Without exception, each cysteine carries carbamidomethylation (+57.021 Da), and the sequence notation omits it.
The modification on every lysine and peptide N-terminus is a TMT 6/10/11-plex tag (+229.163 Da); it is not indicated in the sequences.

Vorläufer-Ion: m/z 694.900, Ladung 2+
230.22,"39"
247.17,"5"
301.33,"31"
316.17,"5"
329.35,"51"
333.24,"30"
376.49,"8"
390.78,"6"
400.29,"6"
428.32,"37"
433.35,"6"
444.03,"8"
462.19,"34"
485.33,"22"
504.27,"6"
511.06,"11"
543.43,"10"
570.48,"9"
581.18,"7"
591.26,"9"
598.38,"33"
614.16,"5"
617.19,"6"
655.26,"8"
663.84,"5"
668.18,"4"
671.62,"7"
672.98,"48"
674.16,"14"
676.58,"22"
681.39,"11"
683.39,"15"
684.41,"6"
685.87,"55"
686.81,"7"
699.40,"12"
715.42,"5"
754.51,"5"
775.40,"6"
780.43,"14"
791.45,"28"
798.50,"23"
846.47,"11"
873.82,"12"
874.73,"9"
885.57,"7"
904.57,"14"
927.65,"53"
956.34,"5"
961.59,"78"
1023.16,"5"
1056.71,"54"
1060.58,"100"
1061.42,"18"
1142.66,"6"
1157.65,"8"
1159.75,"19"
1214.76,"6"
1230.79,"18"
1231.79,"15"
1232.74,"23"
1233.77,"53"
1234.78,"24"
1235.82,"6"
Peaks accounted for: 333.24 is y3 +TGR, 462.19 is y4 +E, 591.26 is y5 +E, 791.45 is y7 +TV, 904.57 is y8 +L, 961.59 is y9 +G, 1060.58 is y10 +V, 329.35 is b1 +V, 428.32 is b2 +V, 485.33 is b3 +G, 598.38 is b4 +L, 699.40 is b5 +T, 798.50 is b6 +V, 927.65 is b7 +E, 1056.71 is b8 +E, 1157.65 is b9 +T, 1214.76 is b10 +G, 316.17 is y3-17, 681.39 is b5-18, 780.43 is b6-18, 301.33 is a1, 400.29 is a2, 570.48 is a4, 671.62 is a5, 685.87 is precursor-18^2+, 1061.42 is y10 M+1
ID: VVGLTVEETGR
Conf.: confident, 99%
Modified residues: only the fixed ones
Chemical formula: C57[13C]4H106N15[15N]O20
Theoretical neutral mass: 1387.7874 Da
Intensity explained: 61%
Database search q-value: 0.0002
Protein match: DNA replication licensing factor MCM5 (PAPYR_8296, A0ABQ8UGL9)
Position in protein: 76-86
Precursor neutral mass: 1387.785 Da

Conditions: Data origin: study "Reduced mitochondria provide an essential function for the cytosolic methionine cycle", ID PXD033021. The sample comes from Paratrimastix pyriformis. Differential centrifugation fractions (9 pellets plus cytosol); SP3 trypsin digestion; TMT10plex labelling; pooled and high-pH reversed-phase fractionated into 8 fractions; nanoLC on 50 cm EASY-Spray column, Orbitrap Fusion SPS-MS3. The sample: material: cells; tmt channels: differential centrifugation subcellular fractions (LOPIT). The protease here was trypsin. The measurements used Orbitrap Fusion as the mass spectrometer and CID for fragmentation. The fragment scans are low resolution (about ±0.5 m/z).